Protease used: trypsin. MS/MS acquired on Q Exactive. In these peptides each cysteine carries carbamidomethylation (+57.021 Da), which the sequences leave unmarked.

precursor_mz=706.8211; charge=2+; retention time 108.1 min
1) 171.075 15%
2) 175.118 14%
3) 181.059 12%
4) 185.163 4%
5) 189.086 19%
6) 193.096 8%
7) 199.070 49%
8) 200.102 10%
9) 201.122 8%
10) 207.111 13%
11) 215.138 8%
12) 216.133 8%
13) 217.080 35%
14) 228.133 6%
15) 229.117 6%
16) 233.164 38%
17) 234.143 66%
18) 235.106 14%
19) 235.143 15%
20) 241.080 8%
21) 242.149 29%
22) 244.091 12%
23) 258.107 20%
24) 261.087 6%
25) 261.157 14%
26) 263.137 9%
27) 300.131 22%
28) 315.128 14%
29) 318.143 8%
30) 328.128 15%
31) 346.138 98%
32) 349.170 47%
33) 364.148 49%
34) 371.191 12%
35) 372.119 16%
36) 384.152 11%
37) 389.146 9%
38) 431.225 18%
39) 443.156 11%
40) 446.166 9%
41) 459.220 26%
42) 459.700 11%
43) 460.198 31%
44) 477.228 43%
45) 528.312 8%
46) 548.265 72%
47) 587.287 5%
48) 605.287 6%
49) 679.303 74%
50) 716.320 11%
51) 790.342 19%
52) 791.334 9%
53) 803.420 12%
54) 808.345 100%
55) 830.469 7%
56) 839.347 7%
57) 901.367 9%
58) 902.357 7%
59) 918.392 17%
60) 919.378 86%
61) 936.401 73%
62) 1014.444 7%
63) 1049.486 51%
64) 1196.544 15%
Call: ESFLQEMAQDSK, probability 0.99
PTMs: none
Elemental formula: C59H93N15O23S
Intensity explained: 80%
Order not shown by the fragments: E1-S2, S11-K12
Identified fragments:
1) 171.075 15% = ?
2) 175.118 14% = ?
3) 181.059 12% = ?
4) 185.163 4% = ?
5) 189.086 19% = a2
6) 193.096 8% = ?
7) 199.070 49% = b2-H2O
8) 200.102 10% = AQ internal
9) 201.122 8% = ?
10) 207.111 13% = SF-CO internal
11) 215.138 8% = ?
12) 216.133 8% = y2-H2O
13) 217.080 35% = b2
14) 228.133 6% = ?
15) 229.117 6% = ?
16) 233.164 38% = FL-CO internal
17) 234.143 66% = y2
18) 235.106 14% = SF internal
19) 235.143 15% = ?
20) 241.080 8% = ?
21) 242.149 29% = LQ internal
22) 244.091 12% = QD internal
23) 258.107 20% = QE internal
24) 261.087 6% = EM internal
25) 261.157 14% = FL internal
26) 263.137 9% = ?
27) 300.131 22% = ?
28) 315.128 14% = AQD internal
29) 318.143 8% = ?
30) 328.128 15% = ?
31) 346.138 98% = b3-H2O
32) 349.170 47% = y3
33) 364.148 49% = b3
34) 371.191 12% = LQE internal
35) 372.119 16% = ?
36) 384.152 11% = ?
37) 389.146 9% = QEM internal
38) 431.225 18% = ?
39) 443.156 11% = ?
40) 446.166 9% = MAQD internal
41) 459.220 26% = b4-H2O
42) 459.700 11% = y8-H2O²⁺
43) 460.198 31% = y4-NH3
44) 477.228 43% = b4
45) 528.312 8% = ?
46) 548.265 72% = y5
47) 587.287 5% = ?
48) 605.287 6% = b5
49) 679.303 74% = y6
50) 716.320 11% = b6-H2O
51) 790.342 19% = ?
52) 791.334 9% = ?
53) 803.420 12% = ?
54) 808.345 100% = y7
55) 830.469 7% = ?
56) 839.347 7% = ?
57) 901.367 9% = ?
58) 902.357 7% = ?
59) 918.392 17% = b8-H2O
60) 919.378 86% = b8-NH3
61) 936.401 73% = b8
62) 1014.444 7% = ?
63) 1049.486 51% = y9
64) 1196.544 15% = y10